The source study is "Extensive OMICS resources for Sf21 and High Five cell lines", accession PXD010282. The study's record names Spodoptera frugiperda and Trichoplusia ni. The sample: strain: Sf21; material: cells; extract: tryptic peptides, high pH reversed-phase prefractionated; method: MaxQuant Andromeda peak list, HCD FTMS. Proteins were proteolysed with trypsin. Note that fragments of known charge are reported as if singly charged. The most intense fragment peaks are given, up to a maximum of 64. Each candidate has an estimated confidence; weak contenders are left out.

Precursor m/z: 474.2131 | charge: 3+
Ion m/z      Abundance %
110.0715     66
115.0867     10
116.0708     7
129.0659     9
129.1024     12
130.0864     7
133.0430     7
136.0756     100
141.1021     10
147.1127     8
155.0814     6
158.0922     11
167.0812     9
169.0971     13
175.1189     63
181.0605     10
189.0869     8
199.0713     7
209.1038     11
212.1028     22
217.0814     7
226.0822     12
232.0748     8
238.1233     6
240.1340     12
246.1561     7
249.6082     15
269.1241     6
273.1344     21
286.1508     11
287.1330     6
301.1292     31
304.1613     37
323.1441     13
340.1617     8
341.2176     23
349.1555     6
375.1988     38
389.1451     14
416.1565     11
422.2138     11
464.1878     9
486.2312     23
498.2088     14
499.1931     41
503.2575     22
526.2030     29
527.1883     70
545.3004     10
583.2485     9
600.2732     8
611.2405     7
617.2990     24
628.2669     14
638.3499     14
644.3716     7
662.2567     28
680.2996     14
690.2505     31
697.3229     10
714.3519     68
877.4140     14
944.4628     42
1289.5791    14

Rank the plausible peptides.
  QDYHYPNQAER, probability 0.99

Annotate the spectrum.
* 175.1189 = y1
* 304.1613 = y2
* 375.1988 = y3
* 503.2575 = y4
* 617.2990 = y5
* 714.3519 = y6
* 877.4140 = y7
* 158.0922 = y1-NH3
* 286.1508 = y2-H2O
* 287.1330 = y2-NH3
* 486.2312 = y4-NH3
* 600.2732 = y5-NH3
* 697.3229 = y6-NH3
* 226.0822 = b2-H2O
* 389.1451 = b3-H2O
* 526.2030 = b4-H2O
* 527.1883 = b4-NH3
* 690.2505 = b5-NH3
* 212.1028 = int PN
* 273.1344 = int YH-CO
* 301.1292 = int YH
* 340.1617 = int PNQ
* 416.1565 = int DYH
* 110.0715 = immonium H
* 136.0756 = immonium Y

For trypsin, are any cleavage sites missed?
No missed sites.

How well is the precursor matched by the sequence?
The theoretical value, m/z 474.2129, yields a relative error of +0.5 ppm.

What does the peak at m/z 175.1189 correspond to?
The peak at m/z 175.1189 belongs to y1, i.e. the last residue (R), charge 1+.